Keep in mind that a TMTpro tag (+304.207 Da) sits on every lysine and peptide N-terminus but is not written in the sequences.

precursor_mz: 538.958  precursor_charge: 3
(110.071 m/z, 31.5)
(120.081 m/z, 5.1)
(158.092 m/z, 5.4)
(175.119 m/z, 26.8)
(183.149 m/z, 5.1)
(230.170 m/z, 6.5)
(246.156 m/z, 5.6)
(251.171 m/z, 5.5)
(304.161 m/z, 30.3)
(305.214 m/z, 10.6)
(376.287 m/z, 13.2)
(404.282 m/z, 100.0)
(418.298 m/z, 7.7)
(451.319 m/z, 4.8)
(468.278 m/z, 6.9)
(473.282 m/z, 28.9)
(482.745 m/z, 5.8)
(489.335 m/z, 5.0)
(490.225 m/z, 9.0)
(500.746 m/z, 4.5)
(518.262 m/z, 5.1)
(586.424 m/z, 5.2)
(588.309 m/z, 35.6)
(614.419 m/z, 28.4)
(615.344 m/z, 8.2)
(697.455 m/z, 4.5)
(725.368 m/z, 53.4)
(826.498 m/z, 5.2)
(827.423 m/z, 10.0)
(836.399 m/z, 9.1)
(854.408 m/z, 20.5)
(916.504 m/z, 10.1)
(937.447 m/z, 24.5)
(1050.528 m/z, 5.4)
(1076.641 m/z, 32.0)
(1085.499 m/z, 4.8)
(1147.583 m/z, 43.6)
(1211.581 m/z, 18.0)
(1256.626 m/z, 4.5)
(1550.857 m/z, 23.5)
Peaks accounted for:
ion	m/z
b1	404.282
y6	725.368
y10-CH4SO	1147.583
y5	588.309
Imm-H	110.071
y4	473.282
b3	614.419
y1	175.119
y8-CH4SO	937.447
y7	854.408
y10	1211.581
a1	376.287
whole tag	305.214
y7-H2O	836.399
y2	246.156
y1-NH3	158.092
y9-CH4SO	1050.528
b5-CH4SO	826.498
a3	586.424
b4-CH4SO	697.455
b8	1256.626
Possible peptides:
1) VPLM[Oxidation]EHDNIAR [0.99]
PTMs: oxidation on M4; Formula: C63[13C]7H116N18[15N]2O21S; Monoisotopic mass: 1613.8520 Da; Explained intensity: 72%; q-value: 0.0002; From protein: Bone morphogenetic protein receptor type-2 (Bmpr2, O35607); Protein positions: 249-259; Observed mass: 1613.852 Da

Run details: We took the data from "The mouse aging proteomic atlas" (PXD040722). The biological material was derived from Mus musculus. Conditions of this sample: strain: C57BL/6J; genotype: wild type; mixed in run: ages 6, 15, 24 and 30 months. Protease used: trypsin. These spectra were measured on Orbitrap Fusion Lumos.